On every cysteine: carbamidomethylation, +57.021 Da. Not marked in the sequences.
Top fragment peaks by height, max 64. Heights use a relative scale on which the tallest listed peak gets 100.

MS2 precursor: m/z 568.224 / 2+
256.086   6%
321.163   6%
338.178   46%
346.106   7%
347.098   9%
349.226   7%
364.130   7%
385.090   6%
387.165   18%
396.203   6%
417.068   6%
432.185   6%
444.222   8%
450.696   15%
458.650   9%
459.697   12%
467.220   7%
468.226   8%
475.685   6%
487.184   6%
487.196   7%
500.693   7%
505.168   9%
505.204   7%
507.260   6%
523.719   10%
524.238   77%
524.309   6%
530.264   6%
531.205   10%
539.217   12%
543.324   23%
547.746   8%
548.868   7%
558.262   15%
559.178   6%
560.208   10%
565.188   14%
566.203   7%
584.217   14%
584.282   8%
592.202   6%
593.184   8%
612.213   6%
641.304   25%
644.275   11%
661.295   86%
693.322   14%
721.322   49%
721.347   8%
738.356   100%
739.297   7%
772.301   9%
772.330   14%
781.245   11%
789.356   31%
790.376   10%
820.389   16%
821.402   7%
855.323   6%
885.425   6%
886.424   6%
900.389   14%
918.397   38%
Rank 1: GCEQHGEYR
How sure: confident, 99%
Modified residues: only the fixed ones
Molecular formula: C45H66N16O17S
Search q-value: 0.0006
Measured neutral mass: 1134.433 Da
Stretches of unproven order: G1-C2, Y8-R9
Peak assignments: [(338.18, "y2"), (347.10, "b3"), (450.70, "y7-H2O^2"), (459.70, "y7^2"), (467.22, "y3"), (524.24, "y4"), (531.21, "y8-NH3^2"), (584.22, "a5"), (612.21, "b5"), (644.28, "y5-NH3"), (661.30, "y5"), (772.33, "y6-NH3"), (781.25, "b7-NH3"), (789.36, "y6"), (900.39, "y7-H2O"), (918.40, "y7")]

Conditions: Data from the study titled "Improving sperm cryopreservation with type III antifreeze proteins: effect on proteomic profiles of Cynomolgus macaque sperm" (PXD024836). The sample: organism: Macaca fascicularis; material: sperm. Digestion was done with trypsin. Instrument = timsTOF Pro.